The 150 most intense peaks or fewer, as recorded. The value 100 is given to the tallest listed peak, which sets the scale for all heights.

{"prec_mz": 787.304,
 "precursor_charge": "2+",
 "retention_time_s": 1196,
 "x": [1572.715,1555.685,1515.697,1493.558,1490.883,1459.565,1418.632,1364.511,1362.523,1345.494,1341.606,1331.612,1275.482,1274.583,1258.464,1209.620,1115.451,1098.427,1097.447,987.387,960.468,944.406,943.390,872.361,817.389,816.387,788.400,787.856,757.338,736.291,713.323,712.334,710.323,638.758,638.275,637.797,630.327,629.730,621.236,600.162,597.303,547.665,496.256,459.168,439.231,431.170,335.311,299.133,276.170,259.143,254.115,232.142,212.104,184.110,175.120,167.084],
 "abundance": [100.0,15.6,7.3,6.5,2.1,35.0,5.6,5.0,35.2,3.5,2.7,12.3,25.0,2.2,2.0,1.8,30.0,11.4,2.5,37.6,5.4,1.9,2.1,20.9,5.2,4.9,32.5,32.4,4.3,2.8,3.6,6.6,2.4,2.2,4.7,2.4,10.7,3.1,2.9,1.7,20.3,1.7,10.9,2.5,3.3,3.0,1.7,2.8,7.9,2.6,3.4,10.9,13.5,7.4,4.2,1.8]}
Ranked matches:
1) (cam)-GPSC(cam)QDC(cam)DTGYTR (medium, 70%)
Observed mass: 1572.593 Da
Assigned peaks: 987.387 [y8+], 1362.523 [y11+], 1459.565 [y12+], 1115.451 [y9+], 1275.482 [y10+], 872.361 [y7+], 597.303 [y5+], 212.104 [b2+], 1098.427 [y9-NH3+], 496.256 [y4+], 276.170 [y2+], 184.110 [a2+], 712.334 [y6+], 175.120 [y1+], 1345.494 [y11-NH3+], 439.231 [y3+], 629.730 [y10-NH3++], 299.133 [b3+], 259.143 [y2-NH3+], 459.168 [b4+], 1097.447 [y9-H2O+], 1258.464 [y10-NH3+]

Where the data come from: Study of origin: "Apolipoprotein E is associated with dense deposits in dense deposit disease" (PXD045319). The specimen is from Homo sapiens. Sample details: material: laser-microdissected glomeruli (FFPE kidney biopsy); clinical group: C3 glomerulonephritis. Digestion of the proteins employed trypsin.